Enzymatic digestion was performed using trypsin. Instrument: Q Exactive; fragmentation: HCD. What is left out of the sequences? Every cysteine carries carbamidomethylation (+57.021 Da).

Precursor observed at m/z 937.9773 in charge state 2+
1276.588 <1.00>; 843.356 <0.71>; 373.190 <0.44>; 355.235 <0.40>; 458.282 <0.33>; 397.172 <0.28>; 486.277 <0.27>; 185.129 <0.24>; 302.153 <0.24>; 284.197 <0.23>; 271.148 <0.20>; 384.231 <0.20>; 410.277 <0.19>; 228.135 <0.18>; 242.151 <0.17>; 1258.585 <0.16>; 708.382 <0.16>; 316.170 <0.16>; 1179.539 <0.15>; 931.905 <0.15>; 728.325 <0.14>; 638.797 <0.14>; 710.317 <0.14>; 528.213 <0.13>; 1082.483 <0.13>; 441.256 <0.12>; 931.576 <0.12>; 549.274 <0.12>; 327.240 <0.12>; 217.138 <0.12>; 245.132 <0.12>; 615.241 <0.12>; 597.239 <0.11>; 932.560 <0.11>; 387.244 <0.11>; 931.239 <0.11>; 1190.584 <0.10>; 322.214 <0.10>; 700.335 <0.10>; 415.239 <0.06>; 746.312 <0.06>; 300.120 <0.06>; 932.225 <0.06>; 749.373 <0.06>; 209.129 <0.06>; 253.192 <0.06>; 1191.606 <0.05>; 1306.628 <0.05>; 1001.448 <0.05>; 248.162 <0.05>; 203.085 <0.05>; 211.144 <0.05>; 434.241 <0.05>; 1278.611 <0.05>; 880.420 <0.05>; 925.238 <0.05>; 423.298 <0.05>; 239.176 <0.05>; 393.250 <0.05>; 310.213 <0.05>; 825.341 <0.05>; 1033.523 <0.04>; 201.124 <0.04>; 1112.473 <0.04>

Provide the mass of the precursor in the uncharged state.
Take the m/z, subtract 1.00728, multiply what remains by 2, and you get 1873.940 Da.

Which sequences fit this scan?
IAMLGIPPSDMSIDWTK
How sure: 98%

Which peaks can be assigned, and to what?
248.16 is y2; 434.24 is y3; 549.27 is y4; 749.37 is y6; 880.42 is y7; 1082.48 is y9; 1179.54 is y10; 1276.59 is y11; 638.80 is y11²⁺; 185.13 is b2; 316.17 is b3; 486.28 is b5; 1258.59 is y11-H2O; 458.28 is a5; 284.20 is int. LGI; 300.12 is int. PSD; 302.15 is int. MLG; 373.19 is int. AMLG; 397.17 is int. PPSD; 415.24 is int. MLGI; 528.21 is int. PPSDM; 615.24 is int. PPSDMS